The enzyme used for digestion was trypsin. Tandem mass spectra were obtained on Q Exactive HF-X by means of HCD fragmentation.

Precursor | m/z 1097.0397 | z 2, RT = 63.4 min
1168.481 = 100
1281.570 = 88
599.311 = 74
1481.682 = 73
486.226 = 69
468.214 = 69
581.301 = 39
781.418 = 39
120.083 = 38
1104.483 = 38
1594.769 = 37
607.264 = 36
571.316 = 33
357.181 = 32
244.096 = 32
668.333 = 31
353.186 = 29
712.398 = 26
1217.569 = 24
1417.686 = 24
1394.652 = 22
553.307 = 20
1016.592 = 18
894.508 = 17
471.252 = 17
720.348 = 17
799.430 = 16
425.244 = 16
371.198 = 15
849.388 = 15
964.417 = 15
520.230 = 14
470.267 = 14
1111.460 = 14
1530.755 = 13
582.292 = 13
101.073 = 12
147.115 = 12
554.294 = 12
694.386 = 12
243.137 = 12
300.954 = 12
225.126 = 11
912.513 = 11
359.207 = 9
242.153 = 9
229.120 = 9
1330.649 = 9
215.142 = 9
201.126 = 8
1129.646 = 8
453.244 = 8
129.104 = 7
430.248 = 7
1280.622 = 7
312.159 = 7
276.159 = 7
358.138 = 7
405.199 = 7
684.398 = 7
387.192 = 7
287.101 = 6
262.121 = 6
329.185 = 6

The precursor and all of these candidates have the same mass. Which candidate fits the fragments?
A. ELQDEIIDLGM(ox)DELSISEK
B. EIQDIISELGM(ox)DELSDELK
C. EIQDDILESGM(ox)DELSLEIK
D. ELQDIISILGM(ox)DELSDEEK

ELQDIISILGM(ox)DELSDEEK, choice D. b and y ions matched to peaks: 5 for A, 10 for B, 4 for C and 21 for D.

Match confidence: 0.99
Fragment annotation:
  101.073 immonium Q
  129.104 y1-H2O
  147.115 y1
  201.126 internal-IS
  215.142 a2
  225.126 b2-H2O
  229.120 internal-DI
  242.153 internal-LQ
  243.137 b2
  244.096 internal-QD
  276.159 y2
  353.186 b3-H2O
  357.181 internal-LQD
  371.198 b3
  387.192 y3-H2O
  405.199 y3
  468.214 b4-H2O
  470.267 internal-LQDI
  486.226 b4
  520.230 y4
  571.316 a5
  581.301 b5-H2O
  599.311 b5
  607.264 y5
  684.398 a6
  694.386 b6-H2O
  712.398 b6
  720.348 y6
  781.418 b7-H2O
  799.430 b7
  849.388 y7
  894.508 b8-H2O
  912.513 b8
  964.417 y8
  1104.483 y10-CH4SO
  1111.460 y9
  1168.481 y10
  1217.569 y11-CH4SO
  1281.570 y11
  1330.649 y12-CH4SO
  1394.652 y12
  1417.686 y13-CH4SO
  1481.682 y13
  1594.769 y14